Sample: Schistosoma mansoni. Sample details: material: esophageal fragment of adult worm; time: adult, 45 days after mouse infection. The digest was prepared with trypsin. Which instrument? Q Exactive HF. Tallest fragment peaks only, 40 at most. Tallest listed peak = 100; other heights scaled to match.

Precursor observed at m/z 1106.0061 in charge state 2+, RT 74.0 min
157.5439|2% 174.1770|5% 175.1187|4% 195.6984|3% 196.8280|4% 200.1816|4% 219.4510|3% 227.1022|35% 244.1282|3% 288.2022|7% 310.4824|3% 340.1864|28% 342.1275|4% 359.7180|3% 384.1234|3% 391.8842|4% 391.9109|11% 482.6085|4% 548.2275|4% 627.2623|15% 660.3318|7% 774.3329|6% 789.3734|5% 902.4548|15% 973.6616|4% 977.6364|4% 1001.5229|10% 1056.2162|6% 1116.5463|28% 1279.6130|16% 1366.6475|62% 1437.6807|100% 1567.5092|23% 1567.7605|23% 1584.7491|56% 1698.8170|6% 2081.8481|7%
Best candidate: GDDPELFASYDVLENEELR
Certainty: 0.99
PTMs: none; Calculated monoisotopic mass: 2210.0015 Da; Precursor mass error: -1.8 ppm; Cleavages seen: 11 of 18; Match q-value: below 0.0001; Residues the ladder does not order: G1-L6, N15-E17
Fragment assignments: [(175.1187, "y1"), (227.1022, "internal PE"), (288.2022, "y2"), (340.1864, "internal PEL"), (342.1275, "internal DPE"), (627.2623, "b6"), (660.3318, "y5"), (774.3329, "b7"), (789.3734, "y6"), (902.4548, "y7"), (1001.5229, "y8"), (1116.5463, "y9"), (1279.6130, "y10"), (1366.6475, "y11"), (1437.6807, "y12"), (1584.7491, "y13")]